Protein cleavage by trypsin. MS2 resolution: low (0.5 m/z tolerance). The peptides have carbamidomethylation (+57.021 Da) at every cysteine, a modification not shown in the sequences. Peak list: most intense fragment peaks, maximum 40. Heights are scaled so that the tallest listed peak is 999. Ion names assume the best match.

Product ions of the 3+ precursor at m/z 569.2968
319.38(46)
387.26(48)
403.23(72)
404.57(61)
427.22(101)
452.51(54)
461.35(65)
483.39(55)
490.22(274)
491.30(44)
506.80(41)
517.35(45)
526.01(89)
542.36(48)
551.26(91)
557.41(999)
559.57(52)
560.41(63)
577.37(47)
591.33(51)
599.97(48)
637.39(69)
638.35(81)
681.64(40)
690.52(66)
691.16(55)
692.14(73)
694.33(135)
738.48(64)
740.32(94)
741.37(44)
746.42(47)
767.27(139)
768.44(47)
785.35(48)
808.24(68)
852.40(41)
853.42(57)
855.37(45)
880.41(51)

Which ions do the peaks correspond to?
403.23 y3, 490.22 y4, 637.39 y5, 694.33 y6, 461.35 y8++, 526.01 y9++, 785.35 b7, 506.80 b9++, 638.35 b6-H2O, 767.27 b7-H2O, 880.41 b8-H2O, 491.30 y4 M+1, 768.44 b7-H2O M+1

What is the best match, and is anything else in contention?
EGDKILEINGFSLDR (confidence 0.99)

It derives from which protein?
Synaptojanin-2-binding protein (A0A8W8HTQ7), residues 60 to 74 (other genes whose proteins hold it: 3).

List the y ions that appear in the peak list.
y3, y4, y5, y6, y8 and y9.

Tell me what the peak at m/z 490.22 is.
m/z 490.22: y4, the last 4 residues (SLDR), charge 1+.

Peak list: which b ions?
b7 and b9.